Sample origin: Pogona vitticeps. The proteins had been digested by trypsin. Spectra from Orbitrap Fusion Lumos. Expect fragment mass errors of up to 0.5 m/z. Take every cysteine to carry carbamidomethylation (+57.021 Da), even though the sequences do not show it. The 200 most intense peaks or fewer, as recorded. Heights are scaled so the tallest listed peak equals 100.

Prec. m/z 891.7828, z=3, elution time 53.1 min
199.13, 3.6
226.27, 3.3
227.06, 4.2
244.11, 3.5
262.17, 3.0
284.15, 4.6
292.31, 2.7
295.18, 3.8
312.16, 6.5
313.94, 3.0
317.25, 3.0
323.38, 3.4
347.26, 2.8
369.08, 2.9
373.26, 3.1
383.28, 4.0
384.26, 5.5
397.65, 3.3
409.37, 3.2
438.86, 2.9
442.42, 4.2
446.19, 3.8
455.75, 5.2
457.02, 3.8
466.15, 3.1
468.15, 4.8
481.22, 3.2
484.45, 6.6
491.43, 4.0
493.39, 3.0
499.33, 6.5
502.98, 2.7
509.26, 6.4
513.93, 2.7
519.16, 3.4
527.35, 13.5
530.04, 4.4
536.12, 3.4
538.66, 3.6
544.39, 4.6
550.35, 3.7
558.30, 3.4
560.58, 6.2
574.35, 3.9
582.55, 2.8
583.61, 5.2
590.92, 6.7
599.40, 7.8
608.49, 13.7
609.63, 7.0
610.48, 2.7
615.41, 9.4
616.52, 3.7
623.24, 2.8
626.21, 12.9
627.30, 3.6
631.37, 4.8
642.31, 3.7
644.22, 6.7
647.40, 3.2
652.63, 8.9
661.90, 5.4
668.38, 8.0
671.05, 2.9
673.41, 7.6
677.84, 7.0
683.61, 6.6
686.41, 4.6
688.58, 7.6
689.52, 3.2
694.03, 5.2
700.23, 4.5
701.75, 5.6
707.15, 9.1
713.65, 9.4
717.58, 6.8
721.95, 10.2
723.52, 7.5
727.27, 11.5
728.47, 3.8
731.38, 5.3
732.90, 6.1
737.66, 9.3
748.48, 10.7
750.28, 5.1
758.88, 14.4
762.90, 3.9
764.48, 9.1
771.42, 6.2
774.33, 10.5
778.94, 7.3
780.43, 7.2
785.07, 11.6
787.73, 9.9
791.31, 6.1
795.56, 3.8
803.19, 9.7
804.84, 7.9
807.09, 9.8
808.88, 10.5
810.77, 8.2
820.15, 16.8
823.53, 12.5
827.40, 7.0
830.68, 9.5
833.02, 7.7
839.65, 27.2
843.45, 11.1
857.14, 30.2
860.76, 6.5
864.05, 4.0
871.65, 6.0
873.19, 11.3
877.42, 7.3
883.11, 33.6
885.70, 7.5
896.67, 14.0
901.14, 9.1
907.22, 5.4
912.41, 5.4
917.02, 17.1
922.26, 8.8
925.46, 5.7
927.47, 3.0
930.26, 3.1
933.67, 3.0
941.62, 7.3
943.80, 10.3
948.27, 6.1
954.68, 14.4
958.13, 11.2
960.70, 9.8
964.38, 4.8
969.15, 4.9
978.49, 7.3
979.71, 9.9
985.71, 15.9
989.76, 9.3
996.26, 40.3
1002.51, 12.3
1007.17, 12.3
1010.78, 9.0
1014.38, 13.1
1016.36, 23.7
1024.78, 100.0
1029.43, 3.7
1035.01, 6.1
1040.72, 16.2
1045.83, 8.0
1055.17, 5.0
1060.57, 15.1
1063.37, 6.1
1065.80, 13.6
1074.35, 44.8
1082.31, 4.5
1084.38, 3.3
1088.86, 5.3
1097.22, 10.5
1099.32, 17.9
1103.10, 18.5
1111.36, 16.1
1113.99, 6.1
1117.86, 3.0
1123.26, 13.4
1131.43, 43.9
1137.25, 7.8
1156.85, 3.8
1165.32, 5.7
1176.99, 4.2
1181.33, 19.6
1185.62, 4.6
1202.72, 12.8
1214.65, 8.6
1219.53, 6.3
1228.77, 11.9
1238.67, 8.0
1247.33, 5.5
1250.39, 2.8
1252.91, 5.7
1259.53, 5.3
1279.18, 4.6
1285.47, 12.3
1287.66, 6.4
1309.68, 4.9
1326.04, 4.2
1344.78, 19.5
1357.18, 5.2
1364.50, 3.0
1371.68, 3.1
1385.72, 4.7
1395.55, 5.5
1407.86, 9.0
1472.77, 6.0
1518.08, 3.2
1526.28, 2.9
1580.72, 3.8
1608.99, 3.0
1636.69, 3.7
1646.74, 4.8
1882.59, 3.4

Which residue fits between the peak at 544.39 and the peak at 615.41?
The residue matching the gap of 71.02 is alanine (A), residue mass 71.04.

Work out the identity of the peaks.
y(4) at 544.39; y(5) +A at 615.41; y(8) +EQI at 985.71; y(11) +NMN at 1344.78; y(12) +K at 1472.77; y(14)++ +YE at 883.11; y(16)++ +PE at 996.26; y(17)++ +G at 1024.78; y(18)++ +V at 1074.35; y(19)++ +D at 1131.43; y(20)++ +V at 1181.33; b(6) at 527.35; b(9) +VGP at 780.43; b(20)++ at 1065.80; b(7)-H2O at 608.49; b(14)-H2O++ at 713.65; b(7) or y(15)-H2O+++ at 626.21; b(7)-H2O 13C at 609.63; y(5) 13C at 616.52

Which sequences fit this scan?
TGGPVDVGPEYEKNMNEQIAKLQR (0.99)